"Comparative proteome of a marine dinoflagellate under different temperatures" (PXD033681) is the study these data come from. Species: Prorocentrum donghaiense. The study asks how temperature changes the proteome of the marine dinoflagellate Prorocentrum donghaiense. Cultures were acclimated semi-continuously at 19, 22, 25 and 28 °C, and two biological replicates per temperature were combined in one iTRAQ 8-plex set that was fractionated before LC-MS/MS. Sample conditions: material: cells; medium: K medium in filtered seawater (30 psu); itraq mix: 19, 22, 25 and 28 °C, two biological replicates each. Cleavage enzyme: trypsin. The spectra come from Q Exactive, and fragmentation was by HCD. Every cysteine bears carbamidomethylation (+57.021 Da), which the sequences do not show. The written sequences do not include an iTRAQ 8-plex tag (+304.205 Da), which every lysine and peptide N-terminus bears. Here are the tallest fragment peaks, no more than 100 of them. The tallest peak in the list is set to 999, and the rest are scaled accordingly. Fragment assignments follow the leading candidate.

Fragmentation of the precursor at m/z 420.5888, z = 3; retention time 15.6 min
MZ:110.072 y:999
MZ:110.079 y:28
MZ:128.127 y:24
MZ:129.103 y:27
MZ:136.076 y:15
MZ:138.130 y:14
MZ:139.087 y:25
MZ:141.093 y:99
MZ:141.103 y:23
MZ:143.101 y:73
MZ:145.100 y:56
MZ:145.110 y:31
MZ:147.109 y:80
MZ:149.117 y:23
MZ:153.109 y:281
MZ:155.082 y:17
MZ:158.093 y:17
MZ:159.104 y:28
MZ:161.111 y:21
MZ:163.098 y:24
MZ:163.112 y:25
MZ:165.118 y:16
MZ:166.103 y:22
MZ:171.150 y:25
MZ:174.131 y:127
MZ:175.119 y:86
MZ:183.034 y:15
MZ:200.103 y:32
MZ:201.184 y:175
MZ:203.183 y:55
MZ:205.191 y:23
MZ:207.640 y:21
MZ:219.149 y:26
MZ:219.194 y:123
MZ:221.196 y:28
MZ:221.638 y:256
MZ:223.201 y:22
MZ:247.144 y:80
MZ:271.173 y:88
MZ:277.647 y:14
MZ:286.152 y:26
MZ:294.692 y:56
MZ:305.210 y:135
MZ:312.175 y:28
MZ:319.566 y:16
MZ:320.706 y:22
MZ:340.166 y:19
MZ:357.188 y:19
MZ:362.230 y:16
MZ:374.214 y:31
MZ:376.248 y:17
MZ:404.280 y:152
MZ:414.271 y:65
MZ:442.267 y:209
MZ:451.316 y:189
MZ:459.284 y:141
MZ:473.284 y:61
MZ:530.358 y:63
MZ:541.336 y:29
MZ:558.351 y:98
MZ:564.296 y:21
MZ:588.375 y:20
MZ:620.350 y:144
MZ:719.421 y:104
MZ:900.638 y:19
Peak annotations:
175.119: y1+
374.214: y3+
473.284: y4+
620.350: y5+
719.421: y6+
442.267: b1+
221.638: b1++
541.336: b2+
271.173: b2++
320.706: b3++
158.093: y1-NH3+
286.152: y2-NH3+
357.188: y3-NH3+
414.271: a1+
200.103: int(AQ)
219.149: int(VF-CO)
247.144: int(VF)
110.072: H immonium
305.210: whole tag
Top hit: HVVFVAQR [0.98]
Modifications: only the fixed ones | Elemental formula: C51[13C]7H94N17[15N]O13 | Monoisotopic mass: 1258.7453 Da | Backbone bonds with an ion: 6 of 7 | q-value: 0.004 | Source protein: 40S ribosomal protein S7 (PCOR1329_LOCUS71120, A0ABN9WW29) | Precursor neutral mass: 1258.745 Da | Order not shown by the fragments: A6-Q7